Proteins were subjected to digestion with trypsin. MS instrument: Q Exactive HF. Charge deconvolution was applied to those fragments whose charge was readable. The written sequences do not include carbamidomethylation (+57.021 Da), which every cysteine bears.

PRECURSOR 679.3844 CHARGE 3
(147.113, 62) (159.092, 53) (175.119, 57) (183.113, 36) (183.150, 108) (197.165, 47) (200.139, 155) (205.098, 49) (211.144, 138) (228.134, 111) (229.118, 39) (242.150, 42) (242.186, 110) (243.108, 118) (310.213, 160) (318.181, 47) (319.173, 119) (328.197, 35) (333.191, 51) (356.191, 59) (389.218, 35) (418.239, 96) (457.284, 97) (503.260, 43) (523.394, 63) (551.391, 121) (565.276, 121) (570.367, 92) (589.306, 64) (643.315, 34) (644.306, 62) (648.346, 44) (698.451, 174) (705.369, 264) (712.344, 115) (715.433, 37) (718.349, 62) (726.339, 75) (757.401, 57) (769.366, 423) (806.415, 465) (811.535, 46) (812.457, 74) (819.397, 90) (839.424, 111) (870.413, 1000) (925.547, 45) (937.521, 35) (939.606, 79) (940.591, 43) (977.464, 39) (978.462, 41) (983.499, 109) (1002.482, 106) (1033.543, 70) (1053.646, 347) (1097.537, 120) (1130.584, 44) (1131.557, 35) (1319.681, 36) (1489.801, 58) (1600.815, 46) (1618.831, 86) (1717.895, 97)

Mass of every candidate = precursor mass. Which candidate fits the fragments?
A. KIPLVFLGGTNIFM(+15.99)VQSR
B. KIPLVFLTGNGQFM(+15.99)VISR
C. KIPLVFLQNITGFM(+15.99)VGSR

Best fit: C
Matching the b and y ions to the spectrum gives 5 for A, 5 for B and 13 for C.

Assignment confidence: confident
Ions assigned:
| m/z | ion |
|---|---|
| 175.119 | y1 |
| 183.150 | int. IP-CO |
| 200.139 | int. NI-CO |
| 205.098 | int. GF |
| 211.144 | int. IP |
| 228.134 | int. NI |
| 242.150 | int. LQ |
| 242.186 | b2 |
| 243.108 | int. QN |
| 310.213 | int. PLV |
| 319.173 | y3 |
| 356.191 | int. LQN |
| 389.218 | int. FLQ |
| 418.239 | y4 |
| 457.284 | int. PLVF |
| 503.260 | int. FLQN |
| 523.394 | a5 |
| 551.391 | b5 |
| 565.276 | y5 |
| 570.367 | int. PLVFL |
| 648.346 | y6-CH4SO |
| 705.369 | y7-CH4SO |
| 712.344 | y6 |
| 769.366 | y7 |
| 806.415 | y8-CH4SO |
| 870.413 | y8 |
| 939.606 | b8 |
| 983.499 | y9 |
| 1033.543 | y10-CH4SO |
| 1053.646 | b9 |
| 1097.537 | y10 |